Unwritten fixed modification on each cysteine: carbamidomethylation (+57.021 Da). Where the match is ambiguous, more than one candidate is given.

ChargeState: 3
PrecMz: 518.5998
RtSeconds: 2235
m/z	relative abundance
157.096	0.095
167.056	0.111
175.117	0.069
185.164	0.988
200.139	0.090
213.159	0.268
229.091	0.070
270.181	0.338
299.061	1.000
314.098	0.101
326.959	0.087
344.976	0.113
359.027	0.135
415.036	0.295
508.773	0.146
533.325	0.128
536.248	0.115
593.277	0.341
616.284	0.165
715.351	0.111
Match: VIGVGGGGGNAVNHM[+15.9949]AK, high
Molecular formula: C64H108N22O21S
Precursor error: -0.3 ppm
Intensity explained: 54%
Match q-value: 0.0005
Protein match: Cell division protein FtsZ (ftsZ, P47204)
Residues: 16-32
Taxon: Pseudomonas aeruginosa
Neutral mass: 1552.778 Da
Order not fixed by the main ion series: V1-I2, G7-A11, N13-K17
Fragment ions:
185.16	a2
593.28	y13 2+
270.18	b3
213.16	b2
616.28	y5
536.25	y11 2+
715.35	y6
157.10	internal GV
200.14	y2-H2O
229.09	internal GGN

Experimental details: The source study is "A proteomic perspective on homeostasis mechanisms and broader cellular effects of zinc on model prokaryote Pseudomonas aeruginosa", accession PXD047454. Species sampled: Pseudomonas aeruginosa PAO1. Conditions of this sample: material: cells; medium: M9 minimal medium; time: 16 h (mid-log phase). Enzymatic digestion was performed using trypsin. The instrument was Q Exactive.